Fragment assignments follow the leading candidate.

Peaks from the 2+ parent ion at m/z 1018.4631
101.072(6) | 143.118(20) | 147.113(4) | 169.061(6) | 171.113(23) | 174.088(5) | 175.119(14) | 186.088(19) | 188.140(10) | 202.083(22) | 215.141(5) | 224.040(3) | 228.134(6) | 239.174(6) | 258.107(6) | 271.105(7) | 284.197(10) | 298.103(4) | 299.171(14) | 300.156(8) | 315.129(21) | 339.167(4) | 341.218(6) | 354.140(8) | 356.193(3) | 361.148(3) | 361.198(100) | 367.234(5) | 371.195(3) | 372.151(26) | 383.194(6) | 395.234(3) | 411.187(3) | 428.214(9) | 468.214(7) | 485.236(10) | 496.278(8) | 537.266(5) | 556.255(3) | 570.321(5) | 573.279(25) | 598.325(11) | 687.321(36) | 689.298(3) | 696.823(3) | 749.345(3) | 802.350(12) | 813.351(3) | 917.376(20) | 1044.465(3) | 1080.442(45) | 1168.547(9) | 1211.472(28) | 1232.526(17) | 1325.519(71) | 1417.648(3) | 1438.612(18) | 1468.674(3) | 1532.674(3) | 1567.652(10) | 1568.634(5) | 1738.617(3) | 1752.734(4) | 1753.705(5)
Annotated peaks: y1 (175.119), y2 (361.198), y4 (573.279), y5 (687.321), y6 (802.350), y7 (917.376), y8 (1080.442), y9 (1211.472), y10 (1325.519), y11 (1438.612), y12 (1567.652), y14 (1752.734), b2 (171.113), b3 (284.197), b4 (341.218), b6 (598.325), y4-NH3 (556.255), a2 (143.118), a6 (570.321), int GQ (186.088), int IN (228.134), int QE (258.107), int IGQ (299.171), int GQE (315.129), int QEI (371.195), int IGQE (428.214), int QEIN (485.236), immonium Q (101.072)
Peptide candidates: {"GIIGQEINMYDDNPDWR": "secure, 99%"}
Modifications: none
Calculated monoisotopic mass: 2034.9105 Da
Precursor error: +0.5 ppm
Matched intensity: 71%
Backbone bonds with an ion: 14 of 16
From protein: Uncharacterized zinc protease YmfH (ymfH, O31766)
Protein positions: 138-154
Taxon: Bacillus subtilis
Measured neutral mass: 2034.912 Da
Residues whose order the peaks leave open: G1-I2, P14-D15

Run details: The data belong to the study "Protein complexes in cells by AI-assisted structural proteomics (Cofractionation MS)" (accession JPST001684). The biological material was derived from Bacillus subtilis subsp. subtilis str. 168. Sample conditions: strain: 168. The digesting enzyme was trypsin. Instrument used: Q Exactive.